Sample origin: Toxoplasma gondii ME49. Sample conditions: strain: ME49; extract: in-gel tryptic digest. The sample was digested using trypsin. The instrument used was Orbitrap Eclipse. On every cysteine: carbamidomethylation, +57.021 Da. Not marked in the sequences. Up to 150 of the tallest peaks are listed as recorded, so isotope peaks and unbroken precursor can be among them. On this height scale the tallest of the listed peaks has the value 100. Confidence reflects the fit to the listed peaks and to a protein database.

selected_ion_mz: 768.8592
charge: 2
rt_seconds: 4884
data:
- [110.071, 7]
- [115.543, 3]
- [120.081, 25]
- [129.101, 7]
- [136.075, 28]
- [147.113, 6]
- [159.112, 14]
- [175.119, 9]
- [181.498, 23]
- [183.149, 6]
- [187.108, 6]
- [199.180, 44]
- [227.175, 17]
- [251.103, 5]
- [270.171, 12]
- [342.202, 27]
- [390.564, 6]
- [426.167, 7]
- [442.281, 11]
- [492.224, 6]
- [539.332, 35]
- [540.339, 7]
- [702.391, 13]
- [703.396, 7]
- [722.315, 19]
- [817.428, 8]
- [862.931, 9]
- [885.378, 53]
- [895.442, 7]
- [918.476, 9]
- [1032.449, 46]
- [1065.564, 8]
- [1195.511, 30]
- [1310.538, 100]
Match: LIDYFYTEMGER
Certainty: 99%
Mods: none
Molecular formula: C70H101N15O22S
Calculated monoisotopic mass: 1535.6966 Da
Error: +4.7 ppm
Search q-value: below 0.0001
From protein: Cell-cycle-associated protein kinase GSK, putative (TGME49_265330, A0A125YY77)
Residues: 103-114
Taxon: Toxoplasma gondii
Residues whose order the peaks leave open: T7-E8, M9-E11
Identified fragments: 175.12 is y1 +R; 492.22 is y4 +MGE; 722.32 is y6 +TE; 885.38 is y7 +Y; 1032.45 is y8 +F; 1195.51 is y9 +Y; 1310.54 is y10 +D; 227.18 is b2 +LI; 342.20 is b3 +D; 199.18 is a2; 426.17 is internal-DYF; 120.08 is F immonium; 136.08 is Y immonium